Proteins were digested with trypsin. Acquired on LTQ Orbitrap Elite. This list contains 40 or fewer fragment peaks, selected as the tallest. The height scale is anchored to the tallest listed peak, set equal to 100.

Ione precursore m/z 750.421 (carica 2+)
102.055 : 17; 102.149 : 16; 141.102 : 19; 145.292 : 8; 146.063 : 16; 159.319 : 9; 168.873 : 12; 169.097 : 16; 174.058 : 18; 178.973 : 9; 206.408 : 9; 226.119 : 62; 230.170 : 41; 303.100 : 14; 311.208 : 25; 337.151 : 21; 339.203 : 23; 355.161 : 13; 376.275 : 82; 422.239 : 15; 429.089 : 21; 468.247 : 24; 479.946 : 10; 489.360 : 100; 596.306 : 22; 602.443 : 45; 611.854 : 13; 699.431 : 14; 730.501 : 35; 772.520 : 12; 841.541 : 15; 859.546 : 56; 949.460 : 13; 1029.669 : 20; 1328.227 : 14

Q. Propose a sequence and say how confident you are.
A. (+42.01)-MEPAGLEQILK(+229.16)
Certainty: high, 99%

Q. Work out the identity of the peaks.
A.
y2: 489.360
y1: 376.275
int. PAG: 226.119
y5: 859.546
y3: 602.443
whole tag: 230.170
y4: 730.501
int. PAGLE: 468.247
int. PAGL: 339.203
int. PAGLEQ: 596.306
int. PA-CO: 141.102
b1: 174.058
Imm-E: 102.055
int. PA: 169.097
a1: 146.063
y5-H2O: 841.541
b2: 303.100
int. EPAG: 355.161